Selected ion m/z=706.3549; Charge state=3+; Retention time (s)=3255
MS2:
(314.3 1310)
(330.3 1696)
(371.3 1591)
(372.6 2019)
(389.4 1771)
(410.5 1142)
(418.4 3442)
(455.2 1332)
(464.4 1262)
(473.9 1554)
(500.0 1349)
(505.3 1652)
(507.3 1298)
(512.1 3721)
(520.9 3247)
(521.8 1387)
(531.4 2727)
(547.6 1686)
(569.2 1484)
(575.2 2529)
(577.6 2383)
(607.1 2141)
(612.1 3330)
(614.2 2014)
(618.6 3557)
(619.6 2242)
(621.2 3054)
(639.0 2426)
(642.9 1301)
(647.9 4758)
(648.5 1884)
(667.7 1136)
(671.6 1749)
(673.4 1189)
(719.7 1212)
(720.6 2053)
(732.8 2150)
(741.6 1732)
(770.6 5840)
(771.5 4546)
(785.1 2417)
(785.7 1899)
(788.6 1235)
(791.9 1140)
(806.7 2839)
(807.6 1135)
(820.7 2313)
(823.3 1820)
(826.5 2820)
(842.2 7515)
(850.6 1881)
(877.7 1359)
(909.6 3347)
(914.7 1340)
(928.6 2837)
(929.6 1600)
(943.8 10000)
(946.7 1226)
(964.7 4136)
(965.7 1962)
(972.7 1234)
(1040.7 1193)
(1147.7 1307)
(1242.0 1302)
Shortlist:
1. GAGQGAGQAQTLISASTSLE(+57.02)GR, 0.70
Matched peaks:
b20++ 943.8
y9 964.7
b12-H2O++ 512.1
y5 618.6
y3 418.4
b14-H2O++ 612.1
b12++ 520.9
b14++ 621.2
y7 806.7
b10 826.5
y4 531.4
b13++ 577.6
y9 isotope 965.7
b19++ 850.6
b17-H2O++ 741.6
b5 371.3
y8 877.7
b4 314.3
b11++ 464.4
y7-H2O 788.6
y9-H2O 946.7
y6 719.7
b12 1040.7
y7 isotope 807.6

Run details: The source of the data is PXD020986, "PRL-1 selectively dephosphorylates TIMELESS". Sample origin: Drosophila melanogaster. tagged TIM or PER with kinases, plus PRL-1 or PRL-1 dsRNA. Sample details: strain: S2; material: cells, immunoprecipitated gel band. Proteins were subjected to digestion with trypsin. Note that the data were acquired on LTQ Orbitrap Elite with CID fragmentation. Fragment tolerance: 0.5 m/z.